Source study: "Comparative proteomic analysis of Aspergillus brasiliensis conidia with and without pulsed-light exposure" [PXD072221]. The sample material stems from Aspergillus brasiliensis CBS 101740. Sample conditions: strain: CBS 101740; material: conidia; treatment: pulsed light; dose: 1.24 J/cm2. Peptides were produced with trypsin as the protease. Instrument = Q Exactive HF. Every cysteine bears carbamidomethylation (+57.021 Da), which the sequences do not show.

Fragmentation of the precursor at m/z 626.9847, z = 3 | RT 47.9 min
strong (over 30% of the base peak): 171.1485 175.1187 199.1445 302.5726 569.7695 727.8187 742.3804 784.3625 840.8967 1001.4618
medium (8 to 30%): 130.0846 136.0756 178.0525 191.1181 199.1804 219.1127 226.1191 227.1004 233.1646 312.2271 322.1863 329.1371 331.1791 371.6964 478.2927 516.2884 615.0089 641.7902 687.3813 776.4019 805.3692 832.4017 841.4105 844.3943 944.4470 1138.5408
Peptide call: VVLLGDGSHGTSEFYAAR
Confidence: 90%
Lower-ranked matches: none in contention
Chemical formula: C83H127N23O27
Calculated mass: 1877.9272 Da
Mass error: +2.7 ppm
Explained intensity: 58%
Taxon: Aspergillus brasiliensis
Measured neutral mass: 1877.932 Da
Labelled peaks:
- a2, 171.1485
- y9, 1001.4618
- b2, 199.1445
- y1, 175.1187
- y14^2, 727.8187
- y15^2, 784.3625
- y16^2, 840.8967
- y10^2, 569.7695
- y12^2, 641.7902
- b3, 312.2271
- y8, 944.4470
- y16-17^2, 832.4017
- y10, 1138.5408
- immonium Y, 136.0756